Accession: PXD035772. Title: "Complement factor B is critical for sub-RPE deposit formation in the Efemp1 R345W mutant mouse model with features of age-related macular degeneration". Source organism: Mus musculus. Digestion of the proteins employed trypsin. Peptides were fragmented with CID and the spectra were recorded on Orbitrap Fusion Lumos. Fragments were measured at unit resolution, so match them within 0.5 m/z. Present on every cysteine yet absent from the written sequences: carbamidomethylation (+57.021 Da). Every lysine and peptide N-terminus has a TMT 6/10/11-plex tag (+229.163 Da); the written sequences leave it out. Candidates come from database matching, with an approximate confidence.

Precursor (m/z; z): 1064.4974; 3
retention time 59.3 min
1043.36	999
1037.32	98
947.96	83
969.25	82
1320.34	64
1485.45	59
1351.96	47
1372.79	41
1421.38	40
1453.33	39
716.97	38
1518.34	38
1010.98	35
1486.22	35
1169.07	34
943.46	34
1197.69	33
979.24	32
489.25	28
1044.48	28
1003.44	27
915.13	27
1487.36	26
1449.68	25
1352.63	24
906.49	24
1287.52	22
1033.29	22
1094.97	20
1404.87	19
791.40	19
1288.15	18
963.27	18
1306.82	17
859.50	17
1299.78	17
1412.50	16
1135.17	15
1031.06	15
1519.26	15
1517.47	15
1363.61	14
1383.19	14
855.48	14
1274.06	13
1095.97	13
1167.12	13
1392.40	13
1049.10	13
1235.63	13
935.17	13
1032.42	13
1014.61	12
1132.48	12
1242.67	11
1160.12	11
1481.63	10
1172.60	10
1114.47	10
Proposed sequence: GPP[Oxidation]GP[Oxidation]MGPP[Oxidation]GLAGP[Oxidation]PGESGREGSP[Oxidation]GAEGSP[Oxidation]GR
Confidence in the match: 0.15
Alternatives: GPP[Oxidation]GP[Oxidation]MGP[Oxidation]PGLAGPP[Oxidation]GESGREGSP[Oxidation]GAEGSP[Oxidation]GR (prob. 0.15); none of these (prob. 0.70)
Localization is not certain.
Neutral mass: 3190.470 Da
Assigned peaks for the leading candidate: 489.25 y5 | 1003.44 y11 | 716.97 y15²⁺ | 979.24 y21²⁺ | 1169.07 y25²⁺ | 1197.69 y26²⁺ | 1453.33 y31²⁺ | 969.25 y31³⁺ | 1287.52 b26²⁺ | 1037.32 a9